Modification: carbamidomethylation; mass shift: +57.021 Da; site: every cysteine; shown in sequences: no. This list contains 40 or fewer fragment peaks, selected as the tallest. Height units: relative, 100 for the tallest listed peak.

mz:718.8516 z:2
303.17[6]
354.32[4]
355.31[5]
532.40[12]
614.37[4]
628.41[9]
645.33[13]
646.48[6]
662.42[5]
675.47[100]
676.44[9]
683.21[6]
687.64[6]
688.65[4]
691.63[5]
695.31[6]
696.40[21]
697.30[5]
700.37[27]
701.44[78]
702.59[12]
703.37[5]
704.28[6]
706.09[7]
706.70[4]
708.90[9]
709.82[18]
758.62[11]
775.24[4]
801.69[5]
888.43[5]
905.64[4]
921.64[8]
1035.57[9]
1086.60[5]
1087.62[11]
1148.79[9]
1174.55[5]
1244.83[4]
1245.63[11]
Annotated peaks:
| m/z | ion |
|---|---|
| 303.17 | y2 |
| 532.40 | y4 |
| 645.33 | y5 |
| 758.62 | y6 |
| 921.64 | y7 |
| 1035.57 | y8 |
| 1148.79 | y9 |
| 905.64 | b7 |
| 628.41 | y5-NH3 |
| 662.42 | b5-NH3 |
| 888.43 | b7-NH3 |
| 1244.83 | b10-H2O |
| 1245.63 | b10-NH3 |
| 709.82 | precursor-H2O²⁺ |
| 646.48 | y5 isotope |
Rank 1: CQLNYLLNDQR 0.99
Mods: only the fixed ones
Theoretical neutral mass: 1435.6878 Da
Mass error: +0.6 ppm
Bond coverage: 7 of 10
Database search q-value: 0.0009
Organism: Saccharomyces cerevisiae

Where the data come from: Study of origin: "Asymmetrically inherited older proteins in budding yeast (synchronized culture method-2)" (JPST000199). The analysed material came from Saccharomyces cerevisiae. Recorded for this sample: run type: fraction series; material: mother cells; time: one synchronized cell cycle from virgin G1 cells; fraction: 8. Digestion enzyme: trypsin. Mass spectrometer: LTQ Orbitrap. Low-resolution MS/MS; allow 0.5 m/z on fragment masses.